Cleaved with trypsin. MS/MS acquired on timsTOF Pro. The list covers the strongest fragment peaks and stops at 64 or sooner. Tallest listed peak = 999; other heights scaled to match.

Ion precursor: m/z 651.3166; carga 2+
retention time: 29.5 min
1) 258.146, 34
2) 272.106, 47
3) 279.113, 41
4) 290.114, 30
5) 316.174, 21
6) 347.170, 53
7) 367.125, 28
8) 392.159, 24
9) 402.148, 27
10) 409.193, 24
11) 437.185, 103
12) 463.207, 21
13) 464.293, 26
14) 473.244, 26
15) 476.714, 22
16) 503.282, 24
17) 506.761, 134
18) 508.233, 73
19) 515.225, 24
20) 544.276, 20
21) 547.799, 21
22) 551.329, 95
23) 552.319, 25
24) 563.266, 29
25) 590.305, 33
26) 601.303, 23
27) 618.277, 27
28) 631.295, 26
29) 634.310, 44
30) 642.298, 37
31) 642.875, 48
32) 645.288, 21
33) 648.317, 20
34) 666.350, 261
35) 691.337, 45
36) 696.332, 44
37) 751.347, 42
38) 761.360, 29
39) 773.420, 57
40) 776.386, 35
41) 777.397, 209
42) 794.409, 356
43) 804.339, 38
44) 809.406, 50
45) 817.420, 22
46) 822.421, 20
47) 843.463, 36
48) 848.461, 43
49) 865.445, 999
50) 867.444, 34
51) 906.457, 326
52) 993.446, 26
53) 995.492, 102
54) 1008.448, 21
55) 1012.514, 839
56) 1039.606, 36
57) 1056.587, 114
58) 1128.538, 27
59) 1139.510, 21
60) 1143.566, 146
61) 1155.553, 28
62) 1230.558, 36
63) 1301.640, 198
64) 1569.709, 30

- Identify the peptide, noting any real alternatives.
  ASMFAQDSGIFK (near certain)

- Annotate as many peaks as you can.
  258.146 is internal-SGI | 272.106 is b3-H2O | 290.114 is b3 | 347.170 is internal-FAQ | 409.193 is a4 | 437.185 is b4 | 464.293 is y4 | 506.761 is y9++ | 551.329 is y5 | 563.266 is y10-H2O++ | 618.277 is b6-H2O | 642.298 is precursor-H2O++ | 666.350 is y6 | 776.386 is y7-H2O | 794.409 is y7 | 865.445 is y8 | 995.492 is y9-NH3 | 1008.448 is b10 | 1012.514 is y9 | 1143.566 is y10

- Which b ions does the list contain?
  b3, b4 and b10.

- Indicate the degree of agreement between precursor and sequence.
  m/z (calc) = 651.3134; error = +5.0 ppm.